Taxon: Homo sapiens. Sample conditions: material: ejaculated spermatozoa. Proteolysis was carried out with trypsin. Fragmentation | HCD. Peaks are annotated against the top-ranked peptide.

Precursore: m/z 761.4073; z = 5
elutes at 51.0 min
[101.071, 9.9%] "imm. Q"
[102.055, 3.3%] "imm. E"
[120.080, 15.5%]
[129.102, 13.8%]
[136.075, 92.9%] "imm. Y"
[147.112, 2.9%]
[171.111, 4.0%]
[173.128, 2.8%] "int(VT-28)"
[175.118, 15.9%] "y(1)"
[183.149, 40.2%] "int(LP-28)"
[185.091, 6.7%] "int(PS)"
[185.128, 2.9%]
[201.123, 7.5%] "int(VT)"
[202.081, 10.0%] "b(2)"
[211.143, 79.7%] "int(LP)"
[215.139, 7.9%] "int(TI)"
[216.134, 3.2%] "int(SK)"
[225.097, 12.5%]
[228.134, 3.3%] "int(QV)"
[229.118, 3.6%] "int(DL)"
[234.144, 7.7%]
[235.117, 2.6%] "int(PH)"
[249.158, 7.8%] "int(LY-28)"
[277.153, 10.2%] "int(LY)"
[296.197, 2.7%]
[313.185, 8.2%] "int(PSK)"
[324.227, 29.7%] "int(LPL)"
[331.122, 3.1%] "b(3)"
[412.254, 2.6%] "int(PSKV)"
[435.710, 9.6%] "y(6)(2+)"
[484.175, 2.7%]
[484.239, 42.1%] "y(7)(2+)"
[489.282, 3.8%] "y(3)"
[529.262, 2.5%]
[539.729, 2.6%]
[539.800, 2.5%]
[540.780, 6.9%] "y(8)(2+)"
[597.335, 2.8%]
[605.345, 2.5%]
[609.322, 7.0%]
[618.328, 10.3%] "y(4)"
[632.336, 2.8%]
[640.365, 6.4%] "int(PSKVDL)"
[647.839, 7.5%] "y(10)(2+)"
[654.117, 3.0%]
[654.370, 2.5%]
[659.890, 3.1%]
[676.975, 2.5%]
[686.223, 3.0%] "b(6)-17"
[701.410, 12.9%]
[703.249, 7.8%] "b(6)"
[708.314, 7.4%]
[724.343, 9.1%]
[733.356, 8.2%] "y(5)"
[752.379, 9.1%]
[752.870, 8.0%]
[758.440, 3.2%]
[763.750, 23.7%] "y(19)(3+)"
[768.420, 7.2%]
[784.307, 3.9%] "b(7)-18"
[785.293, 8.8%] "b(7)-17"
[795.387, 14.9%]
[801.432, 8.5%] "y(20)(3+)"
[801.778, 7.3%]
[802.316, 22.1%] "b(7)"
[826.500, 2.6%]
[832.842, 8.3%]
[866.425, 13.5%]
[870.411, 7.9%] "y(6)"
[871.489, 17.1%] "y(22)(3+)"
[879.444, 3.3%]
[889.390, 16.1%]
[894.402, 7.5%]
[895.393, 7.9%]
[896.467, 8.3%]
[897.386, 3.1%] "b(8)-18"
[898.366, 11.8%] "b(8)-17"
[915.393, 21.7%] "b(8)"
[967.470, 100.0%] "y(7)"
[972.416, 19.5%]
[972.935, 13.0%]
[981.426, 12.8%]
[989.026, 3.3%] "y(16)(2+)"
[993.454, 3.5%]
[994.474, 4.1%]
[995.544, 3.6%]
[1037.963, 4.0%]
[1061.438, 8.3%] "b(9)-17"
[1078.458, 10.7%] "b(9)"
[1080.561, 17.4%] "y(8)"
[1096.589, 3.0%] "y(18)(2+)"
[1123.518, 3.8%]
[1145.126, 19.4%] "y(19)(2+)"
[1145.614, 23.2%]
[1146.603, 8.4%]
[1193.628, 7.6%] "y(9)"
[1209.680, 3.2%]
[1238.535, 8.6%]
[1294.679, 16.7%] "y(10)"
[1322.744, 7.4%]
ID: NSEEDQVLYLPLLPSKVDLQQVTIIPHDEWKR
Confidence: confident
Formula: C172H272N44O53
Error: +1.6 ppm
Explained intensity: 68%
Bond coverage: 20 of 31
Order not fixed by the main ion series: N1-S2, E4-Q6, P11-L12, S15-K16, V17-V22, W30-K31